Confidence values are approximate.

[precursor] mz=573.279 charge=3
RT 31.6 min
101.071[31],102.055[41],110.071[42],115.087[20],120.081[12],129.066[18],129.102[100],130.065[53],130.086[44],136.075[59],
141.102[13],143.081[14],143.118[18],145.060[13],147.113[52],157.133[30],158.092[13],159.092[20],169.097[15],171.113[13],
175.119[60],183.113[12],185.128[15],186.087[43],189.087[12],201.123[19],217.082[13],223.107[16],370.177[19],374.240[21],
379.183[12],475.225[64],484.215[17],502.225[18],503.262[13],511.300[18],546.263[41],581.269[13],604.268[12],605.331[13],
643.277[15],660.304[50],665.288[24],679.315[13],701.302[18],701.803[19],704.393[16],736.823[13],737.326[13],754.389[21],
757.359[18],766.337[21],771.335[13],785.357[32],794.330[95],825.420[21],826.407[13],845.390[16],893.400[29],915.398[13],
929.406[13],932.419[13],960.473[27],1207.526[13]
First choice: SYREEEVANEHGAVK 0.90
Modifications: none
Formula: C72H112N22O27
Theoretical neutral mass: 1716.8067 Da
Share of listed intensity explained: 43%
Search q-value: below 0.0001
Taxon: Drosophila melanogaster
Residues the ladder does not order: S1-E5, N9-E10
Peak assignments:
147.113	y1
374.240	y4
511.300	y5
754.389	y7
825.420	y8
665.288	b5
794.330	b6
893.400	b7
1207.526	b10
604.268	b10++
701.302	b12++
736.823	b13++
129.102	y1-H2O
130.086	y1-NH3
223.107	a2
766.337	a6
102.055	E immonium
110.071	H immonium
136.075	Y immonium
701.803	b12++ isotope
737.326	b13++ isotope

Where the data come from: In terms of species, the sample is from Drosophila melanogaster. enzyme=trypsin. Fragmentation was carried out by HCD, with Q Exactive as the instrument.